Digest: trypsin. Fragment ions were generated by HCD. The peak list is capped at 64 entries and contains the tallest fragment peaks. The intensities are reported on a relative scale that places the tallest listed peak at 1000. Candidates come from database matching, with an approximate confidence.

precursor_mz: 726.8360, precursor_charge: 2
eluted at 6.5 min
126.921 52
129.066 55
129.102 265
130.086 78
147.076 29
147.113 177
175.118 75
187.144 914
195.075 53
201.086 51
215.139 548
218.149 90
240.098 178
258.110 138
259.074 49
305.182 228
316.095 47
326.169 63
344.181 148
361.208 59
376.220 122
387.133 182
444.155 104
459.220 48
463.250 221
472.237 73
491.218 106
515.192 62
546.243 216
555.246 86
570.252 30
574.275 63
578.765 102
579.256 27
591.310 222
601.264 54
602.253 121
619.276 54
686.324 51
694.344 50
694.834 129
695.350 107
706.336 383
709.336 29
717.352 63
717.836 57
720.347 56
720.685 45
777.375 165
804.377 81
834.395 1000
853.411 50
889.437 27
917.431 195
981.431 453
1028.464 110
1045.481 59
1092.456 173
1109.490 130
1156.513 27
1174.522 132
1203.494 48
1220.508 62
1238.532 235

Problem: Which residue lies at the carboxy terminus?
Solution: K, that is, lysine.

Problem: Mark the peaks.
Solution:
ion	m/z
y1+	147.113
y2+	218.149
y3+	305.182
y4+	376.220
y5+	463.250
y6+	591.310
y7+	706.336
y8+	777.375
y9+	834.395
y10+	981.431
y10++	491.218
y11+	1109.490
y11++	555.246
y12+	1238.532
b2+	215.139
b3+	344.181
b4+	472.237
b5+	619.276
y1-H2O+	129.102
y1-NH3+	130.086
y10-CH4SO+	917.431
y10-CH4SO++	459.220
y11-NH3+	1092.456
y11-H2O++	546.243
b3-H2O+	326.169
b5-H2O+	601.264
b5-NH3+	602.253
a2+	187.144
p-CH4SO++	694.834
p-H2O++	717.836
internal GA	129.066
internal EQ-H2O	240.098
internal EQ	258.110

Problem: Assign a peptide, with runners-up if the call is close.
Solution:
1. TLEQM[+15.9949]GADQSASAK, 99%

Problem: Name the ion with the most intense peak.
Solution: m/z 834.395, ion y9+, the last 9 residues (GADQSASAK), charge 1+.

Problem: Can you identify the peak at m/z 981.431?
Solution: At m/z 981.431 the ion is y10+, which denotes the last 10 residues (MGADQSASAK), charge 1+.

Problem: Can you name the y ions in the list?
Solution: y1, y2, y3, y4, y5, y6, y7, y8, y9, y10, y11 and y12.